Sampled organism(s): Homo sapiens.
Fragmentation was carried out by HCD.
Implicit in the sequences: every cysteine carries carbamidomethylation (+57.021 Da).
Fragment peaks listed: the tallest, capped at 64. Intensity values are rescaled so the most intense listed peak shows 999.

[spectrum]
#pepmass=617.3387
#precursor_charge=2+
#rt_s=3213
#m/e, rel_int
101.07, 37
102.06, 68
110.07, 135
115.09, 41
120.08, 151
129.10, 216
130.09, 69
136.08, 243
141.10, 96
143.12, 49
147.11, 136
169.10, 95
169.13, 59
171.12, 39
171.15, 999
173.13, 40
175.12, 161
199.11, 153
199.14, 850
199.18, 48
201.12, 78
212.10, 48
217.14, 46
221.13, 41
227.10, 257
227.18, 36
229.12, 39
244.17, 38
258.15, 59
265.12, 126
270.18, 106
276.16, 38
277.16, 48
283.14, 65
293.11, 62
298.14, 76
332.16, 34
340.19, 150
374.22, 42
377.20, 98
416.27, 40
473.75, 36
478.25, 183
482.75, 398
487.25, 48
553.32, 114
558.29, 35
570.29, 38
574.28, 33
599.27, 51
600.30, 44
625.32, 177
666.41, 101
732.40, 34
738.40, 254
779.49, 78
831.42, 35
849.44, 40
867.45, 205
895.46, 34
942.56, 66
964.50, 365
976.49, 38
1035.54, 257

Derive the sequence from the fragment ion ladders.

The precursor at m/z 617.3387 with charge 2+ has a neutral mass of 1232.663 Da.

y ladder, read from the C-terminal end, beginning with water plus a proton (19.018):
y1 147.11: +128.09 = K
y2 276.16: +129.05 = E
y3 377.20: +101.04 = T
y4 478.25: +101.05 = T
y5 625.32: +147.07 = F
y6 738.40: +113.08 = L/I
y7 867.45: +129.05 = E
y8 964.50: +97.05 = P
y9 1035.54: +71.04 = A
From the final y ion to the whole peptide (MH+): 198.13 = maybe V + V

b ions, from the N-terminus, starting at a proton (1.007):
b2 199.14: +198.13 = maybe V + V
b3 270.18: +71.04 = A

That gives (198.13 Da)APELFTTEK; these steps do not settle the rest. Mass does not tell L from I, so L stands for either.

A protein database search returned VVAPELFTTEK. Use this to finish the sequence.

VV accounts for the 198.13 gap (calc. 198.137).
Total: 1232.665 Da calculated, 1232.663 Da from the precursor.

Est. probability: 99%
Peaks accounted for: imm(E) = 102.06, imm(F) = 120.08, y1-18 = 129.10, y1-17 = 130.09, int(AP-28) = 141.10, y1 = 147.11, int(AP) = 169.10, a2 = 171.15, b2 = 199.14, int(PE) = 227.10, y2-18 = 258.15, b3 = 270.18, y2 = 276.16, int(APE) = 298.14, int(PEL) = 340.19, y3 = 377.20, y8-18^2 = 473.75, y4 = 478.25, y8^2 = 482.75, int(PELF) = 487.25, y5 = 625.32, y6 = 738.40, y7-18 = 849.44, y7 = 867.45, y8 = 964.50, y9 = 1035.54